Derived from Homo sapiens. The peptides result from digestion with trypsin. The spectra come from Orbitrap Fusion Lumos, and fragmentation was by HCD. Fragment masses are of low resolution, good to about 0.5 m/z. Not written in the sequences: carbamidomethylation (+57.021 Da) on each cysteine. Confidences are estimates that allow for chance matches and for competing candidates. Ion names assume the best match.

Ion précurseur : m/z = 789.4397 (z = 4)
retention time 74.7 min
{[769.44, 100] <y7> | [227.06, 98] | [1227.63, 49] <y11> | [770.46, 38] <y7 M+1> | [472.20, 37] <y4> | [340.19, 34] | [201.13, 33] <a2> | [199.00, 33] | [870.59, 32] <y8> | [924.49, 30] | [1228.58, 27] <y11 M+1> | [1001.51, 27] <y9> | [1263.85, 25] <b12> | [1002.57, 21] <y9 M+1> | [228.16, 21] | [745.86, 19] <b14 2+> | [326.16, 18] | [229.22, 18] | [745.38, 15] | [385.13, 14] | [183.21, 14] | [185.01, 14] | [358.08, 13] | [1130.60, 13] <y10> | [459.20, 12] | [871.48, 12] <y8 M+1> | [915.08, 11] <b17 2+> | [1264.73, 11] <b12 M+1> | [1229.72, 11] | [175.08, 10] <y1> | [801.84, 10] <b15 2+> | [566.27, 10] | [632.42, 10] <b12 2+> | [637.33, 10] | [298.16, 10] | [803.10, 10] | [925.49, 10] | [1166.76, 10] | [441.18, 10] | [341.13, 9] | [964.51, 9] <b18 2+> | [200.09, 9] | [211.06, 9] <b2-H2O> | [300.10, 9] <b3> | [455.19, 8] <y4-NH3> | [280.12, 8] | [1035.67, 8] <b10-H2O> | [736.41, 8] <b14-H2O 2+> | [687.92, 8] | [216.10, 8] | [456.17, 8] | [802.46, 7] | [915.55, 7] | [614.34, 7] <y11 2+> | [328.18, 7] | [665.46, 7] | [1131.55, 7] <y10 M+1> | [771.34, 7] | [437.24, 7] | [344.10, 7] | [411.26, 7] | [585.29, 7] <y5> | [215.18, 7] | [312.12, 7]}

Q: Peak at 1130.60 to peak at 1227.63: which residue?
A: The distance between the peaks is 97.03, which fits the residue mass of proline (P), 97.05.

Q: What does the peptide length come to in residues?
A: Residues: 29.

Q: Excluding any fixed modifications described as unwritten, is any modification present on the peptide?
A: No, none.

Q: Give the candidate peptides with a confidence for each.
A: DIASKKPLLSPIPELPEVPEMTPSIPSIR, probability 99%

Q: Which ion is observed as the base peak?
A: At m/z 769.44 the ion is y7, which denotes the last 7 residues (PSIPSIR), charge 1+.

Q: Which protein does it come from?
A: Cell division cycle-associated protein 2 (CDCA2, Q69YH5), residues 582 to 610.